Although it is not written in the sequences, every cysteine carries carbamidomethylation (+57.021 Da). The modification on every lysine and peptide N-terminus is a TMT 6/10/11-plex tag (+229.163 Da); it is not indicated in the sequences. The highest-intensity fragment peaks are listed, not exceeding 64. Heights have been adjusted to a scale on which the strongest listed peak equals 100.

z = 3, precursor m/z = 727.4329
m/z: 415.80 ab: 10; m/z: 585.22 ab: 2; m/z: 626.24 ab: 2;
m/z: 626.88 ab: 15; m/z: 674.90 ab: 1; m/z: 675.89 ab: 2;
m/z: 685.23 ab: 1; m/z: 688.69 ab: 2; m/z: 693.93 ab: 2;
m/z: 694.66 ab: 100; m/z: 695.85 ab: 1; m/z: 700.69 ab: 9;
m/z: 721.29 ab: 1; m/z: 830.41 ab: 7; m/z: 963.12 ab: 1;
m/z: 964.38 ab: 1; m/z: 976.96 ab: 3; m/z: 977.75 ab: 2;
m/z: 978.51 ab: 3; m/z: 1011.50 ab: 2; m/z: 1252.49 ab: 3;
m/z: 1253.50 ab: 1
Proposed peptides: {"GEVAPKET[+79.9663]PKK": 0.98}
Monoisotopic mass: 2179.2789 Da
Mass error: -0.9 ppm
Bonds covered: 1 of 10
Protein match: MARCKS-related protein (Marcksl1, P28667)
Organism: Mus musculus
Measured neutral mass: 2179.277 Da
Matched peaks: 415.80 y_3^2+, 626.88 b_8-98^2+, 694.66 prec-98^3+, 700.69 y_6-98^2+, 830.41 y_3, 1252.49 b_8-98, 1253.50 b_8-98 M+1

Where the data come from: Sample species: Mus musculus. Proteolytic enzyme: trypsin. Fragmented using CID. Low-resolution MS/MS; allow 0.5 m/z on fragment masses.